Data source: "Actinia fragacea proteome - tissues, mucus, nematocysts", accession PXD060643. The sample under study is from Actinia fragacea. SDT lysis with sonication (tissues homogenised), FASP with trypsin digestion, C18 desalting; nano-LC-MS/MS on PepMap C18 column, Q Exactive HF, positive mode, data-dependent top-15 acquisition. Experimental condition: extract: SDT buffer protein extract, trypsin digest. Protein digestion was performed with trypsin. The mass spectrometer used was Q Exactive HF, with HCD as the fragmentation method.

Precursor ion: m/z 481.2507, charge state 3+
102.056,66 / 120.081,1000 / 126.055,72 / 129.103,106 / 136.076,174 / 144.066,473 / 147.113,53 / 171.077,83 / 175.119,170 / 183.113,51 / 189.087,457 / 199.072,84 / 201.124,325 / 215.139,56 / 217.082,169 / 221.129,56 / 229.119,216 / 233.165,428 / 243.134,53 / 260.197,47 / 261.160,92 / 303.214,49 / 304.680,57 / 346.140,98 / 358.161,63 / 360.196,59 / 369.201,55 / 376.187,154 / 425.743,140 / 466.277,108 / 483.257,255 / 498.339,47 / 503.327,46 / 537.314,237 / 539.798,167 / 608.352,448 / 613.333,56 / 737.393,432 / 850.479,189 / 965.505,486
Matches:
1. DTFIDLEAAYKR (0.99)
PTMs: none; Calculated mass: 1440.7249 Da; Precursor mass error: +3.7 ppm; Intensity explained: 86%; Bond coverage: 10 of 11; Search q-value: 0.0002; Source protein: Major antigen-like (LOC116302482, A0A6P8ILJ0); Location: 64-75; Stretches of unproven order: D1-T2
Assigned peaks: 175.119 y1 | 303.214 y2 | 466.277 y3 | 537.314 y4 | 608.352 y5 | 304.680 y5++ | 737.393 y6 | 369.201 y6++ | 850.479 y7 | 425.743 y7++ | 965.505 y8 | 483.257 y8++ | 539.798 y9++ | 613.333 y10++ | 217.082 b2 | 360.196 y6-H2O++ | 199.072 b2-H2O | 346.140 b3-H2O | 189.087 a2 | 201.124 ID-CO internal | 215.139 LE-CO internal | 229.119 ID internal | 233.165 FI-CO internal | 243.134 LE internal | 261.160 FI internal | 358.161 DLE internal | 376.187 FID internal | 102.056 E immonium | 120.081 F immonium | 136.076 Y immonium